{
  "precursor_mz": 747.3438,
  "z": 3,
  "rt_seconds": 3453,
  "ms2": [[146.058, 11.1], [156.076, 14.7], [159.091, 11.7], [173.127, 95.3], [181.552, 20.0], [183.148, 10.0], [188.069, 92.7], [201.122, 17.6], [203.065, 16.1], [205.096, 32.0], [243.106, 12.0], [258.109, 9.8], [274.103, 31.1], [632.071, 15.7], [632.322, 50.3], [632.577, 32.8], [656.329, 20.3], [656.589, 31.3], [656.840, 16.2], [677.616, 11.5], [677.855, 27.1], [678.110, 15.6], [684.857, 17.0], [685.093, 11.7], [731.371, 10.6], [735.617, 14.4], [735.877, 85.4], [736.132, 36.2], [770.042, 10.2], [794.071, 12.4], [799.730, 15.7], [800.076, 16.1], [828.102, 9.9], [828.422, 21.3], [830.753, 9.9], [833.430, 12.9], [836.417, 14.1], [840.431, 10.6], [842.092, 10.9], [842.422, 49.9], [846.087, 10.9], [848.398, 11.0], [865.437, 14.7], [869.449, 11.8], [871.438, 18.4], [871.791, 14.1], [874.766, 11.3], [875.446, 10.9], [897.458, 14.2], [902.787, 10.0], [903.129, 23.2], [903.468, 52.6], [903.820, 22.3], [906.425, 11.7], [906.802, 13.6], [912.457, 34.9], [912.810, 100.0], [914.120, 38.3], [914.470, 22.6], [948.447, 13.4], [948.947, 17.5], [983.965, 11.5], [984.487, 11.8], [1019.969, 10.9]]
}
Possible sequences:
1. SDAAAEAMGKFKQC[+57.0215]FLNQSH, very likely
Chemical formula: C95H146N28O31S2
Share of listed intensity explained: 9%
Bonds covered: 6 of 19
Protein match: Mammaglobin-B (SCGB2A1, O75556)
Location: 52-71
Protein's organism: Homo sapiens
Assignments:
156.08	y1
243.11	y2
848.40	y14++
948.45	y16++
983.97	y17++
203.07	b2
274.10	b3
948.95	y16++ 13C

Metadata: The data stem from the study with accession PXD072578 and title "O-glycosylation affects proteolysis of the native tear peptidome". Taxon: Homo sapiens. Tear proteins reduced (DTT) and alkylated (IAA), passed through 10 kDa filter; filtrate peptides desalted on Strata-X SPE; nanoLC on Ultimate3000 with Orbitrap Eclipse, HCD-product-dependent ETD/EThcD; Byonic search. Conditions of this sample: material: tear fluid; extract: endogenous peptides (10 kDa filtrate). No enzymatic digestion preceded the measurement of these peptides. MS2 spectra: HCD, acquired on Orbitrap Eclipse.